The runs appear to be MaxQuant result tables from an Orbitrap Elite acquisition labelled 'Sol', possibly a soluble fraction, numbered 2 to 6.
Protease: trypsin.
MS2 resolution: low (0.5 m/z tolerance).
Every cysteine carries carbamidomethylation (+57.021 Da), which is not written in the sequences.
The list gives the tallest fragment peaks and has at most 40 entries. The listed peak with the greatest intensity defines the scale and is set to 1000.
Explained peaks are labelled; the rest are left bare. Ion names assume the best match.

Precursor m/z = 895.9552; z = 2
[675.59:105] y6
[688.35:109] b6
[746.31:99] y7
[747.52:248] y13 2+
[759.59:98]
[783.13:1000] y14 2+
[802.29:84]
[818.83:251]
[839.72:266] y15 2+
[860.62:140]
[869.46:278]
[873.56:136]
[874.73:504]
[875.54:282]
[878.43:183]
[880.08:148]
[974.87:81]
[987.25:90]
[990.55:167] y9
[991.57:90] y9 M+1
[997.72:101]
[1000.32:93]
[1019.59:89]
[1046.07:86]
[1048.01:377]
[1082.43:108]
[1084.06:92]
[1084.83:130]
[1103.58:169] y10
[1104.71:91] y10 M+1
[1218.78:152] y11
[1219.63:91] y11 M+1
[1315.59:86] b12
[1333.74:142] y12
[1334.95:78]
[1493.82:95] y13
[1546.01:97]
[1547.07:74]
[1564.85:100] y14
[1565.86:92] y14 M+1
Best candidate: ILACDDLDEAAKMVVK (very high, 99%)
Modified residues: only the fixed ones | Theoretical neutral mass: 1789.8954 Da | Explained intensity: 46% | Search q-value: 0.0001